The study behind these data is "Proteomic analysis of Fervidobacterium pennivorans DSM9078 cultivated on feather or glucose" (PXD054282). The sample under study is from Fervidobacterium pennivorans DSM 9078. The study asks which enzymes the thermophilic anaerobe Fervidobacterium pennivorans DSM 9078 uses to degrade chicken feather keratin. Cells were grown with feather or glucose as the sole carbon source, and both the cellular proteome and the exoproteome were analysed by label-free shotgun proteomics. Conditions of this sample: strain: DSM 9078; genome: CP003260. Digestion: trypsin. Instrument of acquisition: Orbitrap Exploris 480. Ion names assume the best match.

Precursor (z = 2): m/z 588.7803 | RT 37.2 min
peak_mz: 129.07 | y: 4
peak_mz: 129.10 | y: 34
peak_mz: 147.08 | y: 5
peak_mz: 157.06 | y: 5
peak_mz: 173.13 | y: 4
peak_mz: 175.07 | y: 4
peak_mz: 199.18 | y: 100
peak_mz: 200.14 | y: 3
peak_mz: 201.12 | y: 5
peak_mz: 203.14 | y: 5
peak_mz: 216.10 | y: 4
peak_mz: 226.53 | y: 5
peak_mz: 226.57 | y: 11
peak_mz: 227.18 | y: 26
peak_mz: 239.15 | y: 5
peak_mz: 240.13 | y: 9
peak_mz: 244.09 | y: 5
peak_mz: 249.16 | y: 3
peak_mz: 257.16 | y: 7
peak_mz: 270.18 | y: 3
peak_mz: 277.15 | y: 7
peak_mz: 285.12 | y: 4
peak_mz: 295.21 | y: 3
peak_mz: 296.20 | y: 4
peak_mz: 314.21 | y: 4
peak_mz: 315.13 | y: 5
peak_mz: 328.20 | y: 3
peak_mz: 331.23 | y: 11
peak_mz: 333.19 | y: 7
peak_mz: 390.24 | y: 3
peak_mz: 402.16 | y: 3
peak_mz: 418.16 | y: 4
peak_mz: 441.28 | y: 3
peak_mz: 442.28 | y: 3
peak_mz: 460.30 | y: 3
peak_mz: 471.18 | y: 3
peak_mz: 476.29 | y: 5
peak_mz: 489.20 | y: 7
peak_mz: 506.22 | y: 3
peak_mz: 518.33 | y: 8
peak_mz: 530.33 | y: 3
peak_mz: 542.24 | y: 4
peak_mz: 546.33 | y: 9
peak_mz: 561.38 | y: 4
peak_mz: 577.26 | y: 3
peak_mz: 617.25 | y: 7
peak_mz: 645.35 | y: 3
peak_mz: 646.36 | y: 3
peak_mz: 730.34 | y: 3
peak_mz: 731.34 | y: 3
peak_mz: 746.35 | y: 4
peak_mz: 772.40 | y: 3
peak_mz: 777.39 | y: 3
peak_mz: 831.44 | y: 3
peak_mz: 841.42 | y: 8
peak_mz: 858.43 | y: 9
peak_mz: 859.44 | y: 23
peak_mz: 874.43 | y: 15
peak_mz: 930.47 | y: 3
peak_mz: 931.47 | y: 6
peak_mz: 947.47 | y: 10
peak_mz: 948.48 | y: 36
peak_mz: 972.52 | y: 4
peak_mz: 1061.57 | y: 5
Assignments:
- 333.19: y2 +WK
- 577.26: y4 +ED
- 777.39: y6 +TV
- 874.43: y7 +P
- 175.07: b2 +SS
- 129.10: y1-H2O
- 157.06: b2-H2O
- 285.12: b3-H2O
- 147.08: a2
ID: SSQPTVEDWK (90%)
PTMs: none | Elemental formula: C51H77N13O19 | Calculated mass: 1175.5459 Da | Explained intensity: 16% | Bond coverage: 5 of 9 | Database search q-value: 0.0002 | Protein: EDD domain protein, DegV family (Ferpe_0426, H9UAM3) | Neutral mass: 1175.546 Da | Residues whose order the peaks leave open: T5-V6, E7-D8, W9-K10